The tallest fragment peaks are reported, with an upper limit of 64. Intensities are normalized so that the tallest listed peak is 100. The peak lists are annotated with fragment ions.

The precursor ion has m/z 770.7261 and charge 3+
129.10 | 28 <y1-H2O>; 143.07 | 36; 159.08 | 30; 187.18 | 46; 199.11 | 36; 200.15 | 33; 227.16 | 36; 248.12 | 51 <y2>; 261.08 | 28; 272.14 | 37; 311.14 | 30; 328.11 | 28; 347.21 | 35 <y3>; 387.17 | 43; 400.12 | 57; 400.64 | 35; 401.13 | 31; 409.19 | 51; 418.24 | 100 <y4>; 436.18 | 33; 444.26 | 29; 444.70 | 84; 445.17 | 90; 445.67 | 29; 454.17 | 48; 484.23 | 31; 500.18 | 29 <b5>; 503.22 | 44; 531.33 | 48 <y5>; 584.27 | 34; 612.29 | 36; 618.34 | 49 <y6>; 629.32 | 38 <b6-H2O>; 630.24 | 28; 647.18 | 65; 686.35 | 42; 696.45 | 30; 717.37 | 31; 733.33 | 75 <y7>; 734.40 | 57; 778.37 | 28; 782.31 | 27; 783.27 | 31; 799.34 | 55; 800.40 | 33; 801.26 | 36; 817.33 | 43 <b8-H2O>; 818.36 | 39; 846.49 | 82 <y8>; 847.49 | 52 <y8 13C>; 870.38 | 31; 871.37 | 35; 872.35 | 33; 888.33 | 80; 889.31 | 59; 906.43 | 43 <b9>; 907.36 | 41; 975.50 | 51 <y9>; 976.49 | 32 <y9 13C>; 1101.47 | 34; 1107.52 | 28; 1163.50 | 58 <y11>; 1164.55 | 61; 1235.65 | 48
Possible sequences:
#1 QAAQTFSTAVAAGMELDSIAVTK (prob. 98%)
Mods: none; Molecular formula: C99H164N26O35S; Calculated mass: 2309.1573 Da; Precursor mass error: -0.4 ppm; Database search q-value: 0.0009; Protein match: Peptidase S8 and S53, subtilisin, kexin, sedolisin (Tery_2362, Q112J2); Species: Trichodesmium erythraeum; Observed mass: 2309.156 Da

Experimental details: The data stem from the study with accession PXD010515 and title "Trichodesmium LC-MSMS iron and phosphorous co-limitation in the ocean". Derived from Trichodesmium erythraeum IMS101. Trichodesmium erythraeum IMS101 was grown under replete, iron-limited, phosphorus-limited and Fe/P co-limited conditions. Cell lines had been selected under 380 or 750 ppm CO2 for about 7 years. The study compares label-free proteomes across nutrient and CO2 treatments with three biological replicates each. Conditions of this sample: strain: IMS101. Proteolysis: trypsin. MS used: Orbitrap Fusion. Fragment masses are of low resolution, good to about 0.5 m/z.